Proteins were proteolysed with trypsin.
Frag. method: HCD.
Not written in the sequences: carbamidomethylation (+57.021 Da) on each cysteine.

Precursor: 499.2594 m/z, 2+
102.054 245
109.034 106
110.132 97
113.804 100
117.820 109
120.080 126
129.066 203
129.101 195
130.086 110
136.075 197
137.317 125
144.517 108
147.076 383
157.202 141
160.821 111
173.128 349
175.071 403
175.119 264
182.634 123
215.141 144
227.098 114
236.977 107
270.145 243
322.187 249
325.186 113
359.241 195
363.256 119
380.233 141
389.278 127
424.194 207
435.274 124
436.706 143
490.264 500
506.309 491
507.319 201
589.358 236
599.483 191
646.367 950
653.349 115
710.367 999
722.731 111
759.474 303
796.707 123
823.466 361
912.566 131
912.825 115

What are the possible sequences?
SSLGM[Oxidation]ALFR (very high, 99%)

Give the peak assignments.
  175.119 y1
  322.187 y2
  435.274 y3
  506.309 y4
  653.349 y5
  710.367 y6
  823.466 y7
  175.071 b2
  646.367 y6-CH4SO
  270.145 b3-H2O
  147.076 a2
  490.264 prec-H2O++
  120.080 immonium F

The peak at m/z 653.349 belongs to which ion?
At m/z 653.349: y5, corresponding to the last 5 residues (MALFR), charge 1+.